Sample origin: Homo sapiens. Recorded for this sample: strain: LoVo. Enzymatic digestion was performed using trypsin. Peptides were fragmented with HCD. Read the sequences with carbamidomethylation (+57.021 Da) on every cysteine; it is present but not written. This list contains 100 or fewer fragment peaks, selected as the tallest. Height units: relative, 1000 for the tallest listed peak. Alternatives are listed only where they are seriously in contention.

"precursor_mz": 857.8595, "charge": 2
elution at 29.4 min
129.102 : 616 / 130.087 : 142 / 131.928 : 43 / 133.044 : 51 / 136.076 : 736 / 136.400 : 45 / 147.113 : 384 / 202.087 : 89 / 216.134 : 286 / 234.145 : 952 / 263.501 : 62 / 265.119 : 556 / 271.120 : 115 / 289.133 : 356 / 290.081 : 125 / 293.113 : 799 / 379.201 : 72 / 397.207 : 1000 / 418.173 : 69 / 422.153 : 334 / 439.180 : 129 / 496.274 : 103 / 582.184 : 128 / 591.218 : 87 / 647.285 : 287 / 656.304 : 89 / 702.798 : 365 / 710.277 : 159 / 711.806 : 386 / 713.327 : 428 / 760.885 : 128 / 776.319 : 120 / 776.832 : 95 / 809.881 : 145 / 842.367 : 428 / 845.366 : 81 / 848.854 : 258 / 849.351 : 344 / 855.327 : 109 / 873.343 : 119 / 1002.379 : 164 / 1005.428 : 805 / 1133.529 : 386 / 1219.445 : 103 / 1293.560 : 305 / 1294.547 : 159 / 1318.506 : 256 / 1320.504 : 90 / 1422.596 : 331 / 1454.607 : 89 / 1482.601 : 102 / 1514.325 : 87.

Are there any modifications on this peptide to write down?
No.

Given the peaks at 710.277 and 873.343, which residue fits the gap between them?
Difference 163.066, in line with tyrosine (Y) (residue mass 163.063).

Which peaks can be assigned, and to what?
129.10 [y1-H2O+], 130.09 [y1-NH3+], 133.04 [imm(C(cam))], 136.08 [imm(Y)], 147.11 [y1+], 216.13 [y2-H2O+], 234.15 [y2+], 265.12 [a2+], 289.13 [internal CK], 290.08 [internal EC], 293.11 [b2+], 379.20 [y3-H2O+], 397.21 [y3+], 418.17 [internal ECK], 422.15 [b3+], 496.27 [y4+], 582.18 [b4+], 647.29 [y10++], 656.30 [y5+], 702.80 [y11-H2O++], 710.28 [b5+], 711.81 [y11++], 713.33 [y6+], 776.32 [y12++], 842.37 [y7+], 848.85 [precursor-H2O++], 849.35 [precursor-NH3++], 855.33 [b6-H2O+], 873.34 [b6+], 1002.38 [b7+], 1005.43 [y8+], 1133.53 [y9+], 1219.45 [b9+], 1293.56 [y10+], 1318.51 [b10+], 1422.60 [y11+]

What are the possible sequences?
YEECKYEGCVYSK [very strong, 99%]

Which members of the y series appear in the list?
y1, y2, y3, y4, y5, y6, y7, y8, y9, y10, y11 and y12.